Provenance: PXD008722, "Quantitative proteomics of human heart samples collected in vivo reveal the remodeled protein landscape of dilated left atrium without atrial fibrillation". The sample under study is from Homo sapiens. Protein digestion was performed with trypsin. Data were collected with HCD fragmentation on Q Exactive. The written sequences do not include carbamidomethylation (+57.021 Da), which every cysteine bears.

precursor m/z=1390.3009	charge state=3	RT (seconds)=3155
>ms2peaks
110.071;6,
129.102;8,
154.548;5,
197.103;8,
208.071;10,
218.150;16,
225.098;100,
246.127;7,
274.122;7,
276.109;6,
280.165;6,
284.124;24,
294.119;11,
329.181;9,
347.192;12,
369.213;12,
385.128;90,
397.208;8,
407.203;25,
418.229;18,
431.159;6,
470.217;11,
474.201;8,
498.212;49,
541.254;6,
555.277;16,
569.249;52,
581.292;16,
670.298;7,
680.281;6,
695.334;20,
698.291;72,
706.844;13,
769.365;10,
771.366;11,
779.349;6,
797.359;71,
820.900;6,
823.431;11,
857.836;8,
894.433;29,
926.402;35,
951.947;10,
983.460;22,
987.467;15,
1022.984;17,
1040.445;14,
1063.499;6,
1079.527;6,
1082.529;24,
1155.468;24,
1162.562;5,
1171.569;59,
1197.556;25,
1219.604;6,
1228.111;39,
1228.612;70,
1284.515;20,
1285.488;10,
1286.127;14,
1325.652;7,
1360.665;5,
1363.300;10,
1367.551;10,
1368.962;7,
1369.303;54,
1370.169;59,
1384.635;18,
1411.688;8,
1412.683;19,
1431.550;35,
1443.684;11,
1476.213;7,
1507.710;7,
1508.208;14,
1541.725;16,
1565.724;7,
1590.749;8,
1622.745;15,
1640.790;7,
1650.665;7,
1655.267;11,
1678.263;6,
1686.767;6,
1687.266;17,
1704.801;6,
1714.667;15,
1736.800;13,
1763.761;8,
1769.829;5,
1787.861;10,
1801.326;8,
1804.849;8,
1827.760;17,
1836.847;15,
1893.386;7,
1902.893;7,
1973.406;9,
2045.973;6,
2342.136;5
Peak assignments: 218.15 = y2 | 347.19 = y3 | 418.23 = y4 | 581.29 = y5 | 695.33 = y6 | 823.43 = y7 | 983.46 = y8 | 1082.53 = y9 | 1197.56 = y10 | 1325.65 = y11 | 1412.68 = y12 | 706.84 = y12^2+ | 1541.73 = y13 | 771.37 = y13^2+ | 1640.79 = y14 | 820.90 = y14^2+ | 1787.86 = y15 | 894.43 = y15^2+ | 1902.89 = y16 | 951.95 = y16^2+ | 987.47 = y17^2+ | 1022.98 = y18^2+ | 1079.53 = y19^2+ | 2342.14 = y21 | 1171.57 = y21^2+ | 1228.11 = y22^2+ | 1507.71 = y27^2+ | 1686.77 = y30^2+ | 225.10 = b2 | 385.13 = b3 | 498.21 = b4 | 569.25 = b5 | 698.29 = b6 | 797.36 = b7 | 926.40 = b8 | 1040.45 = b9 | 1155.47 = b10 | 1284.52 = b11 | 1431.55 = b12 | 1714.67 = b15 | 857.84 = b15^2+ | 1827.76 = b16 | 129.10 = y1-H2O | 329.18 = y3-H2O | 1162.56 = y21-H2O^2+ | 1219.60 = y22-NH3^2+ | 1360.67 = y25-H2O^2+ | 1678.26 = y30-NH3^2+ | 680.28 = b6-H2O | 779.35 = b7-H2O | 1367.55 = b12-CH4SO | 1650.67 = b15-CH4SO | 1763.76 = b16-CH4SO | 197.10 = a2 | 470.22 = a4 | 541.25 = a5 | 670.30 = a6 | 769.37 = a7 | 1368.96 = parent-CH4SO^3+ | 246.13 = internal CI-CO | 274.12 = internal CI | 284.12 = internal PAD | 369.21 = internal PSLA | 397.21 = internal PADL | 431.16 = internal M(ox)PAD | 474.20 = internal CIAE | 555.28 = internal PSLAAD | 110.07 = Imm-H | 1228.61 = y22^2+ M+1 | 1508.21 = y27^2+ M+1 | 1687.27 = y30^2+ M+1
Proposed peptide: SHCIAEVENDEM(ox)PADLPSLAADFVESKDVCKNYAEAK
Est. probability: 99%
Modifications: oxidation on M12; Molecular formula: C176H274N46O65S3; Calculated mass: 4167.8711 Da; Intensity explained: 78%; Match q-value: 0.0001; Protein match: Albumin (ALB, P02768); Location: 311-347